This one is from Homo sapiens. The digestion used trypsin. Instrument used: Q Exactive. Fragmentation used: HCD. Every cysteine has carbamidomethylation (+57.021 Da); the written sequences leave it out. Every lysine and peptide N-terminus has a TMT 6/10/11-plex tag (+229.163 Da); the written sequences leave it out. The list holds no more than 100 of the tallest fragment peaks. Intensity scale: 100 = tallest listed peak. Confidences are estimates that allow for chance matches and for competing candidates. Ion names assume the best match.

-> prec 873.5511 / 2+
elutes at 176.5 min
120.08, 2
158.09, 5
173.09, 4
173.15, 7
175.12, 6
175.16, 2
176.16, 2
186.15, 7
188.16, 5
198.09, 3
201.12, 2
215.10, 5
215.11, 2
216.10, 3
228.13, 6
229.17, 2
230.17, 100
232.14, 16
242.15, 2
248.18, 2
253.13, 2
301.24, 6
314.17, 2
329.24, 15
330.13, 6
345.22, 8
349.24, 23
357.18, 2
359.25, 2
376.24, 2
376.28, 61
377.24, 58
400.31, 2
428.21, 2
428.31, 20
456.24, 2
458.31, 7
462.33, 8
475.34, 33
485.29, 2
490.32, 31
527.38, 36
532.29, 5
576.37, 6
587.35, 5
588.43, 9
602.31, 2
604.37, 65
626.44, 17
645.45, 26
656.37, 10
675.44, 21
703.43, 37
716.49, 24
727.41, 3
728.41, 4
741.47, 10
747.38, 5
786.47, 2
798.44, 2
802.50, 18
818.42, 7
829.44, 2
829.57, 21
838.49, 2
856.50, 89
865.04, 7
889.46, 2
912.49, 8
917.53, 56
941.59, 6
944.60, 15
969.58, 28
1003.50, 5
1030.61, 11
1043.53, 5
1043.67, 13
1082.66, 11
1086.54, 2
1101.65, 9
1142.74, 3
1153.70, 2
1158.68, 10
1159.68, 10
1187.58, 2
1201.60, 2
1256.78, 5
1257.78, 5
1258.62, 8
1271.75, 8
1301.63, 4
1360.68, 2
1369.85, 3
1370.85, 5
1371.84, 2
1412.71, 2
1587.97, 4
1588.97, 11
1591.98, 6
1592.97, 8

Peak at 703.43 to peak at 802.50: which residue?
Subtraction gives 99.07, which matches the residue mass of valine (V) (99.07).

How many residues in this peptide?
The peptide has 12 residues.

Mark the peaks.
376.28 y1 | 475.34 y2 | 588.43 y3 | 645.45 y4 | 716.49 y5 | 829.57 y6 | 944.60 y7 | 1043.67 y8 | 1142.74 y9 | 1256.78 y10 | 377.24 b1 | 490.32 b2 | 604.37 b3 | 703.43 b4 | 802.50 b5 | 917.53 b6 | 1030.61 b7 | 1101.65 b8 | 1158.68 b9 | 1271.75 b10 | 359.25 y1-NH3 | 349.24 a1 | 462.33 a2 | 576.37 a3 | 675.44 a4 | 865.04 parent-NH3²⁺ | 215.10 internal VD | 228.13 internal LN | 242.15 internal IAG | 314.17 internal VVD | 357.18 internal DIAG | 428.21 internal NVVD | 120.08 imm. F | 230.17 whole tag | 1159.68 b9 13C | 1257.78 y10 13C

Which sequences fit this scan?
FLNVVDIAGLVK
Reliability: 99%

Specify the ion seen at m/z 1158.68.
m/z 1158.68, ion b9, the first 9 residues (FLNVVDIAG), charge 1+.